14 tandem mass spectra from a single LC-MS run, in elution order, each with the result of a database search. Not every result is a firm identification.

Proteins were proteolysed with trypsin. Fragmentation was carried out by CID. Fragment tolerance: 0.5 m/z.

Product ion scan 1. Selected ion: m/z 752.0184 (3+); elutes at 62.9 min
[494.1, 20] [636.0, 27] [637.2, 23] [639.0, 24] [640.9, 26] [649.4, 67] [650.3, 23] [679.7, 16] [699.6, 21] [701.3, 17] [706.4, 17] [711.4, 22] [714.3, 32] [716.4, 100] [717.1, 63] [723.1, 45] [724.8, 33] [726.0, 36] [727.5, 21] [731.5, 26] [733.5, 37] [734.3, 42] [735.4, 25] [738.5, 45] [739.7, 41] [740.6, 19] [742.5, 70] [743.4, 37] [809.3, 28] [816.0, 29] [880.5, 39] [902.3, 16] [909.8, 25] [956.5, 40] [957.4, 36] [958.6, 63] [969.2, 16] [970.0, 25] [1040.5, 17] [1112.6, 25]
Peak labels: 738.5: y6; 809.3: y7; 956.5: y8; 1112.6: y10; 723.1: b13^2; 816.0: b15^2; 880.5: b16^2; 958.6: b18^2
Likeliest peptide: EGHPVC(cam)YNALGVFADEGVYR at M+1 [fairly high, 90%]
Chemical formula: C100H145N27O31S
Theoretical neutral mass: 2252.0321 Da

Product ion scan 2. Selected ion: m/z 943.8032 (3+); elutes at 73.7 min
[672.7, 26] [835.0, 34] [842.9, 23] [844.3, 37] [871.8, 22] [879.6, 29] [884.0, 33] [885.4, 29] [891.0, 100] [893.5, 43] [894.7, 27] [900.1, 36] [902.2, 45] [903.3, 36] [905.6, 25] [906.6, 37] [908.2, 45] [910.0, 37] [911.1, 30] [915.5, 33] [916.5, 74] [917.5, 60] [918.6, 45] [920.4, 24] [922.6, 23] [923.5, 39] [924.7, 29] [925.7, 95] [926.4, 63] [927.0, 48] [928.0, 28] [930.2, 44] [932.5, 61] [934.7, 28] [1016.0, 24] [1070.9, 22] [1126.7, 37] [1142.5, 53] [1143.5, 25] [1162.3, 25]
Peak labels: 1142.5: y12; 893.5: y18^2; 905.6: y26^3; 844.3: b16^2; 1126.7: b23^2; 885.4: y9-H2O; 1143.5: y12 M+1
Likeliest peptide: GGEKENLDLSDLNTSLPAAAAALSAEDR at M+1 [very low, 35%]

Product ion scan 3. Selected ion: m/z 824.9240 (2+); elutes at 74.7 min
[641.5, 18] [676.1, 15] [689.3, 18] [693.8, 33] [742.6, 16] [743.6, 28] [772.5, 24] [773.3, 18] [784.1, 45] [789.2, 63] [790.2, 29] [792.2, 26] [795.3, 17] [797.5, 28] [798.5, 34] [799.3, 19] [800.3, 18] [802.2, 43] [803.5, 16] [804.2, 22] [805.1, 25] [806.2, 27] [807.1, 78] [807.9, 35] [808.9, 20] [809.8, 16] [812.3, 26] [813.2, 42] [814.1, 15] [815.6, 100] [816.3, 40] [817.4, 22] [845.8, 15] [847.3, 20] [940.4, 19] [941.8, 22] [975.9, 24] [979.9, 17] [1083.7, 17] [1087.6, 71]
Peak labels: none made
Likeliest peptide: none found

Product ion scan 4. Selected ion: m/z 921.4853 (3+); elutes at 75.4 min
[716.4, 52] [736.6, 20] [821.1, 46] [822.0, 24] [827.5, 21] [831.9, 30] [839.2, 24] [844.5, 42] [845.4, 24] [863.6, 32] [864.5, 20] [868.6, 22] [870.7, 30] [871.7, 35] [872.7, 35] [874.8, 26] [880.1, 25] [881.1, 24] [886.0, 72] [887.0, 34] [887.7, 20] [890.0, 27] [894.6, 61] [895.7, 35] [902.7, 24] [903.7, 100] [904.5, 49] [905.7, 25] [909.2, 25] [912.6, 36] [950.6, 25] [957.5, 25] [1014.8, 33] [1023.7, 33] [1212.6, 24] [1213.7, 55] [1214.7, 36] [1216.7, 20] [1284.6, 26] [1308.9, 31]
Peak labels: 716.4: y6; 844.5: y7; 957.5: y8; 1216.7: y10; 887.7: y25^3; 1023.7: b20^2; 827.5: y7-NH3; 880.1: y16-H2O^2; 950.6: b19-H2O^2
Likeliest peptide: TIKPFVNGGASGMLATC(cam)VIQPIDMIK at M+1 [low, 55%]

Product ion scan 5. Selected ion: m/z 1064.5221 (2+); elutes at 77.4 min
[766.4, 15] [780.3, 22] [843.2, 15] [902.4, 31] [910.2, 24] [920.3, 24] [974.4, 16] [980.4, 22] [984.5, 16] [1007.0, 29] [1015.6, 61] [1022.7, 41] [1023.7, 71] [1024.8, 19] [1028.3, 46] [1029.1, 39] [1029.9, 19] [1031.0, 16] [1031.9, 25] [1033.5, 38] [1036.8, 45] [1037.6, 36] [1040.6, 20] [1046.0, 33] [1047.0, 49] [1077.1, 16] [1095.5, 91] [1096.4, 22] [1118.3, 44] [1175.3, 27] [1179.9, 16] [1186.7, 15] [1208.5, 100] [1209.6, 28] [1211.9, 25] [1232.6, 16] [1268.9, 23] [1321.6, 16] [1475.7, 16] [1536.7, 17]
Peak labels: 780.3: y6; 980.4: y8; 1095.5: y9; 1208.5: y10; 1321.6: y11; 1536.7: y14; 920.3: b9; 1033.5: b10; 902.4: b9-H2O; 1096.4: y9 M+1; 1209.6: y10 M+1
Likeliest peptide: LYSLDAGSIIN(deam)SLC(cam)FSPNR [fairly high, 90%]
Chemical formula: C93H146N24O31S
Theoretical neutral mass: 2127.0307 Da
Mass error: -0.5 ppm

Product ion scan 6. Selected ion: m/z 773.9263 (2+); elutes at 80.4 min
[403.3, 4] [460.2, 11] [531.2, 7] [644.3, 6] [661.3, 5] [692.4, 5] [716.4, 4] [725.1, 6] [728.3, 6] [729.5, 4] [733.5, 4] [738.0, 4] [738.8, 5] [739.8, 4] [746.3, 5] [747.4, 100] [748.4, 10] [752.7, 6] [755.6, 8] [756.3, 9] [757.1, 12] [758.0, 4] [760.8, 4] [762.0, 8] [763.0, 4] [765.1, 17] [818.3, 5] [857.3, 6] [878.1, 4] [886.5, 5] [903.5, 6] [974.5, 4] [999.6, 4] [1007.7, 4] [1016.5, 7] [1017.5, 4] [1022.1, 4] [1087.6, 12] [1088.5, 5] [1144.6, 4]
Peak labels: 403.3: y4; 460.2: y5; 531.2: y6; 644.3: y7; 886.5: y9; 999.6: y10; 692.4: y14^2; 661.3: b6; 903.5: b8; 1016.5: b9; 1087.6: b10; 1144.6: b11; 756.3: b7-H2O or y8-NH3; 765.1: parent-H2O^2; 1017.5: b9 M+1; 1088.5: b10 M+1
Likeliest peptide: YLAAELLELAGNAAK [low, 50%] or YLAAEILELAGNAAK [low, 50%]

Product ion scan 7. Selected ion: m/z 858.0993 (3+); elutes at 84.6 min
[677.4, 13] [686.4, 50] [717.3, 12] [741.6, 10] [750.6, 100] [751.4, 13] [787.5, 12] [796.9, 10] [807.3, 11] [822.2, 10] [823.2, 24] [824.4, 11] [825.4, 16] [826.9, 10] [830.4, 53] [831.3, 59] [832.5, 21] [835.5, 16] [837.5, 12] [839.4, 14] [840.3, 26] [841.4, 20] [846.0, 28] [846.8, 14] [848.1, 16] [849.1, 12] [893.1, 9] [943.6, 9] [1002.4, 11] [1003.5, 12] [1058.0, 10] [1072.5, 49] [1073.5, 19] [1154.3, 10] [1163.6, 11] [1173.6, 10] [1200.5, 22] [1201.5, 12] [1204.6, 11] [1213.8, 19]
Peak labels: 717.3: y6; 830.4: y7; 943.6: y8; 686.4: y12^2; 750.6: y13^2; 807.3: y14^2; 835.5: y15^2; 893.1: y16^2; 1072.5: b10; 1200.5: b11; 1163.6: b21^2; 1073.5: b10 M+1; 1201.5: b11 M+1
Likeliest peptide: SSPWSELDGLQPETTIIDDQLVK at M+1 [fairly high, 90%]
Chemical formula: C113H179N27O41
Theoretical neutral mass: 2570.2752 Da

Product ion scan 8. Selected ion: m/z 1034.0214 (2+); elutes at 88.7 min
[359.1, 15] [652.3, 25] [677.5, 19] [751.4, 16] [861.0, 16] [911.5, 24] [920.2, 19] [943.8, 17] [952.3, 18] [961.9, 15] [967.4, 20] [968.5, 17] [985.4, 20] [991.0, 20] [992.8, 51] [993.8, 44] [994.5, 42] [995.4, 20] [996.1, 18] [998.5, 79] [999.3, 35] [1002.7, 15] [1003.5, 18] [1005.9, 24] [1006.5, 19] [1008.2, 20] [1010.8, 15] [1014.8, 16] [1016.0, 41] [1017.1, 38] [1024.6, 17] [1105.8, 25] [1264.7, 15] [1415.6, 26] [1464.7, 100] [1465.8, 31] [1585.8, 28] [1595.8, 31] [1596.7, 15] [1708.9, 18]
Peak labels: 652.3: y6; 751.4: y7; 994.5: y10; 1464.7: y14; 1595.8: y15; 1708.9: y16; 911.5: y17^2; 359.1: b3; 1415.6: b13; 1585.8: b15; 995.4: y10 M+1; 1465.8: y14 M+1; 1596.7: y15 M+1
Likeliest peptide: NMIIMPEMIGSVVGIYN(deam)GK [fairly high, 85%]
Chemical formula: C91H151N21O27S3
Theoretical neutral mass: 2066.0250 Da
Mass error: +1.5 ppm

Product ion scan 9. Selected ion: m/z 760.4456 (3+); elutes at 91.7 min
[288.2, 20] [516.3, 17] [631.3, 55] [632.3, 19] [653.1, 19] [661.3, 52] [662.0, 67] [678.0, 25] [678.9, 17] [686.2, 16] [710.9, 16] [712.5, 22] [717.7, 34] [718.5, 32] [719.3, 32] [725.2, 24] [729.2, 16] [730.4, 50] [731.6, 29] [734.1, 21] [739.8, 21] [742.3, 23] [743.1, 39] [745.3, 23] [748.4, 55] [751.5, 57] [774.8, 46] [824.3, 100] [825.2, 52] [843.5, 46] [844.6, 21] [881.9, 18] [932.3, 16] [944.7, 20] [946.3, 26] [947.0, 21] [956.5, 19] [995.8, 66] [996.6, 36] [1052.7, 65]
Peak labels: 288.2: y2; 516.3: y4; 631.3: y5; 730.4: y6; 843.5: y7; 956.5: y8; 661.3: b13^2; 717.7: b14^2; 774.8: b15^2; 824.3: b16^2; 881.9: b17^2; 946.3: b18^2; 995.8: b19^2; 712.5: y6-H2O; 632.3: y5 M+1; 844.6: y7 M+1
Likeliest peptide: QIVNSGPIIASQLLLVDEVIR at M+2 [medium, 80%] or QLINSGPVIASQLLLVDEVIR at M+2 [very low, 10%]

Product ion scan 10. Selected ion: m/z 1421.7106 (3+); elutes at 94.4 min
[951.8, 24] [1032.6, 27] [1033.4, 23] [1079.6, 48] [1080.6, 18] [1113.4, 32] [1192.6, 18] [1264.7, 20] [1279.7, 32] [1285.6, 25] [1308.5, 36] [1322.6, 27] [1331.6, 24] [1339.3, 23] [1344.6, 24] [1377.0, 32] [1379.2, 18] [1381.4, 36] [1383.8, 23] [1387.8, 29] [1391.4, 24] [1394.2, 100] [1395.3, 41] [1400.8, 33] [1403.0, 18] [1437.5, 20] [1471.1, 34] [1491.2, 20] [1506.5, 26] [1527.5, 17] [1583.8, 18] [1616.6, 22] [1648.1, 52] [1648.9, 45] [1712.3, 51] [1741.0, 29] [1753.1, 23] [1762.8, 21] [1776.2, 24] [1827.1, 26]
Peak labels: 1079.6: y9; 1192.6: y10; 1279.7: y11; 1032.6: y18^2; 1471.1: y25^2; 1648.1: y29^2; 1712.3: y30^2; 1762.8: y31^2; 1827.1: y32^2; 1583.8: b28-H2O^2; 1322.6: b12 or b23^2; 1527.5: b27-H2O^2 or y26^2; 1080.6: y9 M+1
Likeliest peptide: LQQQLQTQPGSLPFDEILYC(cam)NIGN(deam)PQSLGQQPVTFFR [low, 45%] or LQQQLQTQPGSLPFDEILYC(cam)N(deam)IGNPQSLGQQPVTFFR [very low, 30%] or LQQQLQTQPGSLPFDEILYC(cam)NIGNPQ(deam)SLGQQPVTFFR [very low, 5%]

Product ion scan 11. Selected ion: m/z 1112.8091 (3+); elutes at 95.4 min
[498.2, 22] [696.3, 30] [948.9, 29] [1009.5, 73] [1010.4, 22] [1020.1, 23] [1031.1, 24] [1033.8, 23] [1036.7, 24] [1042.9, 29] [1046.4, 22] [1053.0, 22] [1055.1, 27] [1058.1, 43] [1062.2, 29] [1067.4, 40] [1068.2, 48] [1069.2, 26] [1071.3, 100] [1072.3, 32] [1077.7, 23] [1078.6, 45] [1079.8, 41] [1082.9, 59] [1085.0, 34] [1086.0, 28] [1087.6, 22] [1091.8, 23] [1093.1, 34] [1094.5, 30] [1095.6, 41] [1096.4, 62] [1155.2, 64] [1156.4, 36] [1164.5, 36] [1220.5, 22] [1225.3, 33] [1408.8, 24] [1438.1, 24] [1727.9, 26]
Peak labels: 1009.5: y13; 1156.4: y14; 1033.8: b20^2; 1164.5: b22^2; 1408.8: b29^2; 1155.2: b22-H2O^2; 1010.4: y13 M+1
Likeliest peptide: EGMGGSGGADM(ox)HSPFDIFEQLFGGGGGGFGGGSSR at M+1 [very low, 25%] or EGMGGGGSSDMHSPFDIFEQLFGGGGGGFGGGSSR at M+1 [very low, 20%] or EGM(ox)GGSGGADMHSPFDIFEQLFGGGGGGFGGGSSR at M+1 [very low, 15%]

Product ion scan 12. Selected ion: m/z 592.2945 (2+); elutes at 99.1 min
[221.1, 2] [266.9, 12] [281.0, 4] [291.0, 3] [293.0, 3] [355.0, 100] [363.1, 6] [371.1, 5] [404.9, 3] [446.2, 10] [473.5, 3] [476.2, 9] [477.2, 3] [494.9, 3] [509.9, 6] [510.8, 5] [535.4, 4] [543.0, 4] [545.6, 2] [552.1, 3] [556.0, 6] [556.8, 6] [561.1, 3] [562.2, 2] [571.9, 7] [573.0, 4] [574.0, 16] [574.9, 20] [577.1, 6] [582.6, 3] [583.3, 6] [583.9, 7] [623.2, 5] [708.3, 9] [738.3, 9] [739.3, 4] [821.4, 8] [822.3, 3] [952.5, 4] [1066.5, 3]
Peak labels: 363.1: y4; 476.2: y5; 623.2: y6; 738.3: y7; 446.2: b4; 561.1: b5; 708.3: b6; 821.4: b7; 952.5: b8; 1066.5: b10; 583.3: parent-H2O^2; 477.2: y5 M+1; 739.3: y7 M+1; 822.3: b7 M+1
Likeliest peptide: NFAIDFLMGGV [low, 50%] or NFALDFLMGGV [low, 50%]

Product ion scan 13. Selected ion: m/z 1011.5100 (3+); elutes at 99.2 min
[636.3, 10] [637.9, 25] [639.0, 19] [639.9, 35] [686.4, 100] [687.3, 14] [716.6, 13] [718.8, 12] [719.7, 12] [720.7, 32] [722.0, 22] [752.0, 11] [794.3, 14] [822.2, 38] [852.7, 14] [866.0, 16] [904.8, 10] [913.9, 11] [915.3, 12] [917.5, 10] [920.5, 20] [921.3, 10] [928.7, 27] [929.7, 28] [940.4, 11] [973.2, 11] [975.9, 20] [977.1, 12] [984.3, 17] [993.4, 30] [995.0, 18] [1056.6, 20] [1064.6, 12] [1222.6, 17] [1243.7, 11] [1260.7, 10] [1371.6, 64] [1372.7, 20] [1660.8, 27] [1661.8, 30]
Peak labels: 1064.6: y8; 637.9: y10^2; 1371.6: y11; 686.4: y11^2; 722.0: y12^2; 794.3: y14^2; 1056.6: y19^2; 1243.7: y23^2; 716.6: b7; 920.5: b9; 752.0: b15^2; 1660.8: b17; 822.2: b17-H2O^2; 921.3: b9 M+1; 1372.7: y11 M+1; 1661.8: b17 M+1
Likeliest peptide: FDGILGLGFPEISVGSAPPIWQSMQEQK at M+1 [medium, 80%]

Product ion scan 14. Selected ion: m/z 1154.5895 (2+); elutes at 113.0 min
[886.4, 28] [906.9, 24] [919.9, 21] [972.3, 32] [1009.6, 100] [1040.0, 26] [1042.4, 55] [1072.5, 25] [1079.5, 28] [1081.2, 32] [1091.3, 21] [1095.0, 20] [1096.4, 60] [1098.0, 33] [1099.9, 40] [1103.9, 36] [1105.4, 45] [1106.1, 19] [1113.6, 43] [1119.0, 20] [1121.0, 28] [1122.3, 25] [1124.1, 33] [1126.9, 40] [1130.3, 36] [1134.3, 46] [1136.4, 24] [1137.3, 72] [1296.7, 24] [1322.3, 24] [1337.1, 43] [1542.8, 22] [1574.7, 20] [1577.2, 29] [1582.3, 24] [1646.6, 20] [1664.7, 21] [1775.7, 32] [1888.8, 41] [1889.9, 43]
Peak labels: 886.4: y8; 1072.5: y10; 1122.3: b11; 1574.7: y15-NH3
Likeliest peptide: QVAAFAQFGSDLDAATQALLNR at M+1 [low, 55%]